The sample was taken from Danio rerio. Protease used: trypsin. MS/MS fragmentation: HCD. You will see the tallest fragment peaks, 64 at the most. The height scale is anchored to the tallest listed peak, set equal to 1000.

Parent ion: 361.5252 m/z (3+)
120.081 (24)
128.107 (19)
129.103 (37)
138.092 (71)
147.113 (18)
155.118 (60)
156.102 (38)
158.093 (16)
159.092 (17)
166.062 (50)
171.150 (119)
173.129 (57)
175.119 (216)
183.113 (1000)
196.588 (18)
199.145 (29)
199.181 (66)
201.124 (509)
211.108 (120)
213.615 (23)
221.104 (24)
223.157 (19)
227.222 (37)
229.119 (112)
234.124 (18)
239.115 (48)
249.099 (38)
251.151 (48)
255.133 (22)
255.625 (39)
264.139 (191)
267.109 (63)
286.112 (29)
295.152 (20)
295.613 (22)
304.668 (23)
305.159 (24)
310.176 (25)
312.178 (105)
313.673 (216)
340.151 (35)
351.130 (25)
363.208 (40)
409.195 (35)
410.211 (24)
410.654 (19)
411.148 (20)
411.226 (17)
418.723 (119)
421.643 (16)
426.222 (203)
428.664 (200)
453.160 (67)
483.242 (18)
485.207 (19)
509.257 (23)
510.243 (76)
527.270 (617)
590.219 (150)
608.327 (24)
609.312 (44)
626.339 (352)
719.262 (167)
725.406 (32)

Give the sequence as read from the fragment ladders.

Charge 3+ and m/z 361.5252 put the neutral mass of the precursor at 1081.554 Da.

y ions, from the C-terminus, starting at water plus a proton (19.018):
y1 175.119: +156.101 = R
y2 312.178: +137.059 = H
y3 426.222: +114.044 = N
y4 527.270: +101.048 = T
y5 626.339: +99.069 = V
y6 725.406: +99.067 = V
Gap from the last y ion to MH+: 357.16 = residues left unassigned

Putting the steps together: (357.16 Da)VVTNHR. This is not a full sequence.

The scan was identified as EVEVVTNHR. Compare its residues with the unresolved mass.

- EVE: calculated 357.154, observed 357.16
The whole peptide comes to 1081.552 Da, against 1081.554 measured.

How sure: very high, 99%
Annotated peaks: 175.119 [y1 +R]; 312.178 [y2 +H]; 426.222 [y3 +N]; 213.615 [y3^2+]; 527.270 [y4 +T]; 264.139 [y4^2+]; 626.339 [y5 +V]; 313.673 [y5^2+]; 725.406 [y6 +V]; 363.208 [y6^2+]; 229.119 [b2 +EV]; 158.093 [y1-NH3]; 295.152 [y2-NH3]; 409.195 [y3-NH3]; 509.257 [y4-H2O]; 510.243 [y4-NH3]; 255.133 [y4-H2O^2+]; 255.625 [y4-NH3^2+]; 608.327 [y5-H2O]; 609.312 [y5-NH3]; 304.668 [y5-H2O^2+]; 305.159 [y5-NH3^2+]; 418.723 [y7-H2O^2+]; 211.108 [b2-H2O]; 340.151 [b3-H2O]; 201.124 [a2]; 171.150 [internal VV-CO]; 199.145 [internal VV]